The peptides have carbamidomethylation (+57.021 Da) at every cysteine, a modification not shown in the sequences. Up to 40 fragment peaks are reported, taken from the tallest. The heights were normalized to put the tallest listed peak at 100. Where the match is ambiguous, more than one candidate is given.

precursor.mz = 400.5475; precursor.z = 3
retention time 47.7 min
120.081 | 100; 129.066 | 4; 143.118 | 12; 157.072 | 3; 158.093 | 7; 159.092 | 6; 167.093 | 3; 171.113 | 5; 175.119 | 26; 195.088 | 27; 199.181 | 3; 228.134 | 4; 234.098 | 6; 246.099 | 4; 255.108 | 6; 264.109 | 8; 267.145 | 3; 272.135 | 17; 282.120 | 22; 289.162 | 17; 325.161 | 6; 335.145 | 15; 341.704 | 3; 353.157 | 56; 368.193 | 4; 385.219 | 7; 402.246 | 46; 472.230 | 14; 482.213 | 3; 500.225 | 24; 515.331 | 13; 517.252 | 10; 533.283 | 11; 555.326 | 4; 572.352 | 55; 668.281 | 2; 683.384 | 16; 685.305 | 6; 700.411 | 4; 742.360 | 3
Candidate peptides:
1) HGSAFQGLLNR [0.99]
Modified residues: none
Theoretical neutral mass: 1198.6207 Da
Error: -0.0 ppm
Backbone bonds with an ion: 9 of 10
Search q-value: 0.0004
Observed mass: 1198.621 Da
Ion assignments: y1 175.12 | y2 289.16 | y3 402.25 | y4 515.33 | y5 572.35 | y6 700.41 | b2 195.09 | b3 282.12 | b4 353.16 | b5 500.23 | b7 685.31 | y1-NH3 158.09 | y2-NH3 272.14 | y3-NH3 385.22 | y5-NH3 555.33 | y6-NH3 683.38 | b3-H2O 264.11 | b4-H2O 335.15 | b5-H2O 482.21 | b7-NH3 668.28 | a2 167.09 | a4 325.16 | a5 472.23 | internal GL-CO 143.12 | internal GL 171.11 | internal LN 228.13 | Imm-F 120.08

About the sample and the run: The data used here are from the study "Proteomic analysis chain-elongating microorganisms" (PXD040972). A chain-elongating enrichment culture dominated by Clostridium kluyveri was grown in batch bioreactors with ethanol as the only substrate (or with added acetate or butyrate) to test whether the catabolic stoichiometry shifts, for example to direct ethanol-to-hexanoate conversion. Whole-cell shotgun proteomics compared biomass from the inoculum with samples taken at the start of later metabolic phases of the ethanol-only batch, each injected in technical replicate. Sample conditions: organism: Clostridium kluyveri-dominated enrichment culture; material: cell pellet; medium: mineral medium. enzyme=trypsin. The spectra come from Q Exactive, and fragmentation was by HCD.